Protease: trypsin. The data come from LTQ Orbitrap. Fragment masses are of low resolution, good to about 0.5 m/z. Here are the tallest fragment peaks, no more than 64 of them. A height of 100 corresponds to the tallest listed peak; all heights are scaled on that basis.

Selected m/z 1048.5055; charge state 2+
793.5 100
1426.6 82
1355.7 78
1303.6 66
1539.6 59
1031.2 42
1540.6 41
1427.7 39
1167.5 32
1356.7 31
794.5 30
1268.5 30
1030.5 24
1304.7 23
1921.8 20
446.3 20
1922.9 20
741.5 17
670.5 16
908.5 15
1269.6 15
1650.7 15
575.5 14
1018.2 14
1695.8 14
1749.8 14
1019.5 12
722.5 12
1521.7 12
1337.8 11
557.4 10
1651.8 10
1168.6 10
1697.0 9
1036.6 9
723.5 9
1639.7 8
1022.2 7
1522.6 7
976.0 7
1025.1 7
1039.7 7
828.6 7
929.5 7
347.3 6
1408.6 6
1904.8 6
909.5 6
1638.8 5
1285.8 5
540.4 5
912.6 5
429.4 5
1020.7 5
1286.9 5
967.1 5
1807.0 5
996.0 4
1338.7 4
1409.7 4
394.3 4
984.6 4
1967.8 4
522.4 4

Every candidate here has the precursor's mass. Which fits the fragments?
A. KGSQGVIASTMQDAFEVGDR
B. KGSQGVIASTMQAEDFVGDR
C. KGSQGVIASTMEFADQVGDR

Final answer: A, KGSQGVIASTMQDAFEVGDR. Counting the matched b and y ions gives 28 for A, 23 for B and 23 for C.

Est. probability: 99%
Fragment annotation: 347.3 is y3, 446.3 is y4, 722.5 is y6, 793.5 is y7, 908.5 is y8, 1036.6 is y9, 1167.5 is y10, 1268.5 is y11, 1355.7 is y12, 1426.6 is y13, 1539.6 is y14, 1638.8 is y15, 1695.8 is y16, 1967.8 is y19, 984.6 is y19^2, 557.4 is b6, 670.5 is b7, 741.5 is b8, 828.6 is b9, 929.5 is b10, 1303.6 is b13, 1521.7 is b15, 1650.7 is b16, 1749.8 is b17, 1807.0 is b18, 1921.8 is b19, 429.4 is y4-NH3, 1019.5 is y9-NH3, 1408.6 is y13-H2O, 540.4 is b6-NH3, 1285.8 is b13-H2O, 1904.8 is b19-NH3, 575.5 is y5 or y10-H2O^2, 1039.7 is precursor-H2O^2, 794.5 is y7 iso1, 909.5 is y8 iso1, 1020.7 is y9-NH3 iso1, 1168.6 is y10 iso1, 1269.6 is y11 iso1, 1286.9 is b13-H2O iso1, 1304.7 is b13 iso1, 1356.7 is y12 iso1, 1427.7 is y13 iso1, 1522.6 is b15 iso1, 1540.6 is y14 iso1, 1651.8 is b16 iso1, 1697.0 is y16 iso1, 1922.9 is b19 iso1